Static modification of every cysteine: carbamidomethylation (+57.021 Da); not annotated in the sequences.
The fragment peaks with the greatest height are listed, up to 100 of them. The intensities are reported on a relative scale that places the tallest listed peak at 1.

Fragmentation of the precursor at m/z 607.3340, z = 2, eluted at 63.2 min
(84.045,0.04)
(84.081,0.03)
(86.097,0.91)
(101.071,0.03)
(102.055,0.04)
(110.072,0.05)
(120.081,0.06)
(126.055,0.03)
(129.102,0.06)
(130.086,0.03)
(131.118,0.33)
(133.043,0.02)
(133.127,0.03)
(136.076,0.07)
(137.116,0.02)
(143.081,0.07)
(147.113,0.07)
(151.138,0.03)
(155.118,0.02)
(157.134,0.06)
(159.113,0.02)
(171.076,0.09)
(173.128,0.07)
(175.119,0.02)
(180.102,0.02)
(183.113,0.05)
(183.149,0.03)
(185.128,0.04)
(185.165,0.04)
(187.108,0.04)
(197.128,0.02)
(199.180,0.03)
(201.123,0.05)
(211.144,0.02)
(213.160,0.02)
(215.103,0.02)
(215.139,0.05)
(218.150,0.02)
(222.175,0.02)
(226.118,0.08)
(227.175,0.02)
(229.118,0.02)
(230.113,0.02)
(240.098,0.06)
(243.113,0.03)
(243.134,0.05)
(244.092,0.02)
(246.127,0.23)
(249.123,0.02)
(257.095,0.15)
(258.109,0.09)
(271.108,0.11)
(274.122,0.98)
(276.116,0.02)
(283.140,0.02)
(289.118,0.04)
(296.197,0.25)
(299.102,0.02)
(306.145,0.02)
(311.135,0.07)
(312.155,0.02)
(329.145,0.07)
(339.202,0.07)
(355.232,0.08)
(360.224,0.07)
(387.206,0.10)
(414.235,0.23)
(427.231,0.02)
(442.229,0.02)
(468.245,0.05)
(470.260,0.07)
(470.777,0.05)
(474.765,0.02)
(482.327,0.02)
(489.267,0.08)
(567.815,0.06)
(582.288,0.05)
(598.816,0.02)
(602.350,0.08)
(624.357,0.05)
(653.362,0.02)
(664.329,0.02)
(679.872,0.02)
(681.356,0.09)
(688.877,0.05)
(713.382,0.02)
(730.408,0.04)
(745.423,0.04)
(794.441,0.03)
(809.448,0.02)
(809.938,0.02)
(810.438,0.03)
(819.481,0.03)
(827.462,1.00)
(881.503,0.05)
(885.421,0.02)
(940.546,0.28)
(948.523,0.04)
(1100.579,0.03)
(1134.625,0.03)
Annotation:
147.113  y1 +K
360.224  y3 +NV
489.267  y4 +E
602.350  y5 +I
730.408  y6 +Q
827.462  y7 +P
414.235  y7²⁺
940.546  y8 +L
470.777  y8²⁺
1100.579  y9 +C
274.122  b2 +LC
387.206  b3 +L
129.102  y1-H2O
130.086  y1-NH3
713.382  y6-NH3
809.448  y7-H2O
810.438  y7-NH3
246.127  a2
598.816  precursor-NH3²⁺
183.149  int(LP-CO)
211.144  int(LP)
215.139  int(IE-CO)
226.118  int(PQ)
243.134  int(IE)
244.092  int(EN)
339.202  int(LPQ)
468.245  int(PQIE)
582.288  int(PQIEN)
681.356  int(PQIENV)
84.045  Imm-E-H2O
84.081  Imm-K-NH3
86.097  Imm-L/I
101.071  Imm-Q
102.055  Imm-E
133.043  Imm-C(cam)
Peptide candidates:
1) LCLPQIENVK [0.99]
Formula: C53H92N14O16S | Theoretical neutral mass: 1212.6536 Da | Error: -0.2 ppm | Share of listed intensity explained: 62% | Cleavages seen: 8 of 9 | Protein's organism: Homo sapiens | Neutral mass: 1212.653 Da | Order not fixed by the main ion series: N8-V9

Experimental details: Source species: Homo sapiens. The sample: strain: A549; material: cells; treatment: TNF-alpha; extract: FLAG-TNF receptor complex pull-down, in-gel digestion; method: SILAC labelling; fraction: 6. The digesting enzyme was trypsin. Fragmentation technique: HCD.